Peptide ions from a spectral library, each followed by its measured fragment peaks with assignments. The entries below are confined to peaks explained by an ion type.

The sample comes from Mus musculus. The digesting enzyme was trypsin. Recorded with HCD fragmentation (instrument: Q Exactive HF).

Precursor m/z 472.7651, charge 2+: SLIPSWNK
129.102|203 y1-H2O,
130.086|129 y1-NH3,
147.112|182 y1,
173.128|262 a2,
183.113|623 b2-H2O,
201.123|999 b2,
261.158|183 y2,
447.228|76 y3,
631.322|230 y5,
726.395|531 y6-H2O
Estimated confidence: 99%

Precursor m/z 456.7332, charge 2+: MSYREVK
102.055|95 imm E,
104.053|674 imm M,
129.102|496 y1-H2O,
130.086|463 y1-NH3,
136.075|60 imm Y,
147.113|737 y1,
191.085|167 a2,
219.080|98 b2,
246.181|246 y2,
391.214|120 y6^2,
448.219|59 p-NH3^2,
531.326|49 y4,
536.243|64 internal-SYRE,
538.246|127 b4,
639.292|257 a5,
667.288|478 b5,
694.388|287 y5,
738.361|293 a6,
763.408|137 y6-H2O,
764.396|118 y6-NH3,
766.357|229 b6,
781.420|999 y6
Estimated confidence: 99%